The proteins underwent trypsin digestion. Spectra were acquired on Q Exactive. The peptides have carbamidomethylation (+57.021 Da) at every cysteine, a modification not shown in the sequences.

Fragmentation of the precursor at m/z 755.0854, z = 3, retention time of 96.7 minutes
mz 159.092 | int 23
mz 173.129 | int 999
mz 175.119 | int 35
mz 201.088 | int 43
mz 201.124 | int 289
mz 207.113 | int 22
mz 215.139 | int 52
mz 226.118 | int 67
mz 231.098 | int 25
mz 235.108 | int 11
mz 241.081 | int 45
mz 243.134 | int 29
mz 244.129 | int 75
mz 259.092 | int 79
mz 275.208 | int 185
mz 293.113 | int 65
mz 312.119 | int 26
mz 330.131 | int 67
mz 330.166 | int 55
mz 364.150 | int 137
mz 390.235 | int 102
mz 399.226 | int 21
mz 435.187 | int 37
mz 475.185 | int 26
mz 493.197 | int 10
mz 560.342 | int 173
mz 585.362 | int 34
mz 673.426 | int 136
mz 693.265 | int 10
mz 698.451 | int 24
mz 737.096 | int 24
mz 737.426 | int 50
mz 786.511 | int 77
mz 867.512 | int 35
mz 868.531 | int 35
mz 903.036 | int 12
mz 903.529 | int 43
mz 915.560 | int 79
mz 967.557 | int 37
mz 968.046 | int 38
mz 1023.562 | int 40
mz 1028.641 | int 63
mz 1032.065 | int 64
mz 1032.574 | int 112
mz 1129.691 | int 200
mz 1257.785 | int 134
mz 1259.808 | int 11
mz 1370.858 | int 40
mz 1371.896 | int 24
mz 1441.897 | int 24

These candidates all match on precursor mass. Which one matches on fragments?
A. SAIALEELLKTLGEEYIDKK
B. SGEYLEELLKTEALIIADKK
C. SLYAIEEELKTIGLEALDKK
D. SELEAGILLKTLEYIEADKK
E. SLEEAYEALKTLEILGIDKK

Option E. Match counts for b and y ions: 2 for A, 2 for B, 4 for C, 6 for D and 17 for E.

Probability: 0.99
Ion assignments: 173.129 = a2, 201.124 = b2, 1129.691 = y10, 275.208 = y2, 560.342 = y5, 364.150 = int. EAY, 673.426 = y6, 1257.785 = y11, 1032.574 = y18^2 13C, 390.235 = y3, 259.092 = int. EE, 915.560 = y8, 786.511 = y7, 244.129 = int. DK, 330.131 = int. EEA, 293.113 = int. YE, 1032.065 = y18^2, 1028.641 = y9, 330.166 = b3, 215.139 = int. TL, 241.081 = int. EE-H2O, 201.088 = int. EA, 1370.858 = y12, 1023.562 = y18-NH3^2, 435.187 = int. AYEA, 967.557 = y17^2, 867.512 = y15^2, 243.134 = int. LE, 312.119 = int. EEA-H2O, 231.098 = int. EE-CO, 1441.897 = y13, 207.113 = int. AY-CO, 399.226 = int. LGID, 903.036 = y16^2, 235.108 = int. AY, 493.197 = int. EEAY